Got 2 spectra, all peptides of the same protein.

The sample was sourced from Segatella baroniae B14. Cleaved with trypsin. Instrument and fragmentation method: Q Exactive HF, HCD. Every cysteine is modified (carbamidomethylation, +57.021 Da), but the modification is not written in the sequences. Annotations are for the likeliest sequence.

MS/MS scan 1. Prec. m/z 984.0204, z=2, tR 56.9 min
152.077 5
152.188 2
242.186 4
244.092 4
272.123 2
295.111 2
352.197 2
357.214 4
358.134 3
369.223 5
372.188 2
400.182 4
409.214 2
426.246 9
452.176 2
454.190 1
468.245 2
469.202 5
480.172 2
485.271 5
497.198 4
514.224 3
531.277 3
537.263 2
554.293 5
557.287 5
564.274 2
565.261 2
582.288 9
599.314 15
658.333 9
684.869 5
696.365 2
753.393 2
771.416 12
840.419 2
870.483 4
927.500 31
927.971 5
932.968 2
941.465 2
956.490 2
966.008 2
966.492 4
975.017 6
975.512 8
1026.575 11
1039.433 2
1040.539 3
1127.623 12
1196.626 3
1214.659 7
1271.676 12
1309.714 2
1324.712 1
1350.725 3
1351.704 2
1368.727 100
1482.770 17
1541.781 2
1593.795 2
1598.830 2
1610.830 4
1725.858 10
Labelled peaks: 369.22 -> y3 +PPR, 426.25 -> y4 +G, 557.29 -> y5 +M, 658.33 -> y6 +T, 771.42 -> y7 +L, 870.48 -> y8 +V, 927.50 -> y9 +G, 1026.58 -> y10 +V, 1127.62 -> y11 +T, 1214.66 -> y12 +S, 1271.68 -> y13 +G, 1368.73 -> y14 +P, 684.87 -> y14^2, 1482.77 -> y15 +N, 1610.83 -> y16 +Q, 1725.86 -> y17 +D, 242.19 -> b2 +IK, 357.21 -> b3 +D, 485.27 -> b4 +Q, 599.31 -> b5 +N, 696.37 -> b6 +P, 753.39 -> b7 +G, 840.42 -> b8 +S, 941.47 -> b9 +T, 1040.54 -> b10 +V, 1196.63 -> b12 +GV, 1309.71 -> b13 +L, 1598.83 -> b16 +TMG, 352.20 -> y3-17, 409.21 -> y4-17, 1350.73 -> y14-18, 1351.70 -> y14-17, 1593.80 -> y16-17, 468.25 -> b4-17, 582.29 -> b5-17, 975.02 -> precursor-18^2, 975.51 -> precursor-17^2, 244.09 -> int(DQ), 358.13 -> int(DQN), 372.19 -> int(KDQ)
Candidates, best first:
- IKDQNPGSTVGVLTMGPPR (99%)

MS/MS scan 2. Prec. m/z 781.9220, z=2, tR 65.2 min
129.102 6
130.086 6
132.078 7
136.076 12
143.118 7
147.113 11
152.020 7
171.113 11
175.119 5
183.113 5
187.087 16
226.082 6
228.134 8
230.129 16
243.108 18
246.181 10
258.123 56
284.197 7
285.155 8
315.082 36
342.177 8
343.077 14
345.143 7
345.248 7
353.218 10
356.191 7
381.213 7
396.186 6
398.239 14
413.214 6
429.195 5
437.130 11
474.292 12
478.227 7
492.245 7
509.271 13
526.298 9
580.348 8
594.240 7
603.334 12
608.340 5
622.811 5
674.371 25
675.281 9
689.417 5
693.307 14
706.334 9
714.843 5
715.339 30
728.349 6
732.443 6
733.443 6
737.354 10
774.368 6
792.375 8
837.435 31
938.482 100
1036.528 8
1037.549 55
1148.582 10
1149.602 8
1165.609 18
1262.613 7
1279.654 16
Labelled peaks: 147.11 -> y1 +K, 246.18 -> y2 +V, 345.25 -> y3 +V, 474.29 -> y4 +E, 603.33 -> y5 +E, 674.37 -> y6 +A, 837.44 -> y7 +Y, 938.48 -> y8 +T, 1037.55 -> y9 +V, 1165.61 -> y10 +Q, 1279.65 -> y11 +N, 171.11 -> b2 +LG, 284.20 -> b3 +L, 398.24 -> b4 +N, 526.30 -> b5 +Q, 129.10 -> y1-18, 130.09 -> y1-17, 1148.58 -> y10-17, 1262.61 -> y11-17, 381.21 -> b4-17, 509.27 -> b5-17, 608.34 -> b6-17, 143.12 -> a2, 228.13 -> int(LN), 243.11 -> int(NQ), 285.16 -> int(GLN), 342.18 -> int(NQV), 356.19 -> int(LNQ), 413.21 -> int(GLNQ), 429.20 -> int(AEEV), 492.25 -> int(QVTY), 136.08 -> imm(Y)
Candidates, best first:
- LGLNQVTYAEEVVK (99%)

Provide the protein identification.
Protein FixA (etfB, D8DYC5).

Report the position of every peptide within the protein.
IKDQNPGSTVGVLTMGPPR (52-70), LGLNQVTYAEEVVK (141-154).

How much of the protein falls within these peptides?
33 of 289 residues covered (11%).